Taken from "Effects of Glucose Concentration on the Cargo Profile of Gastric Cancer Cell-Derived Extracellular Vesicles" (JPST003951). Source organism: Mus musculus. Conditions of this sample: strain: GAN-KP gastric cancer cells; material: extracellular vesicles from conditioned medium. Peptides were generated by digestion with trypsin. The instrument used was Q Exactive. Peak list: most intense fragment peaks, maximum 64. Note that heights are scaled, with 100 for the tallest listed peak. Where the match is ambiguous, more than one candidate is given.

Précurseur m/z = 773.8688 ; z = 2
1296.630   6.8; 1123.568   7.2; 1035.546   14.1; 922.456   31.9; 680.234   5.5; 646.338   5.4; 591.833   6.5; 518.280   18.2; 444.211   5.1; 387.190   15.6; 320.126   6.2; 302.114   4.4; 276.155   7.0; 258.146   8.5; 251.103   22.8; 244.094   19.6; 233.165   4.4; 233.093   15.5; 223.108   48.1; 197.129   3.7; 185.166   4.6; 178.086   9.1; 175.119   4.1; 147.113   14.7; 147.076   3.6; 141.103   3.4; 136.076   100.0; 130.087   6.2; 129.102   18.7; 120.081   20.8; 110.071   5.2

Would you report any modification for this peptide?
No modifications to list.

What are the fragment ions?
{"y1": 147.113, "y2": 276.155, "y4": 518.280, "y5": 646.338, "y7": 922.456, "y8": 1035.546, "y11": 1296.630, "b2": 251.103, "y1-H2O": 129.102, "y1-NH3": 130.087, "y2-H2O": 258.146, "y3-H2O": 387.190, "b2-H2O": 233.093, "b3-H2O": 320.126, "a2": 223.108, "F immonium": 120.081, "Y immonium": 136.076}

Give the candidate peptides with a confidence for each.
1. YSSSSLFEQLEEK - 99%

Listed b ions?
b2.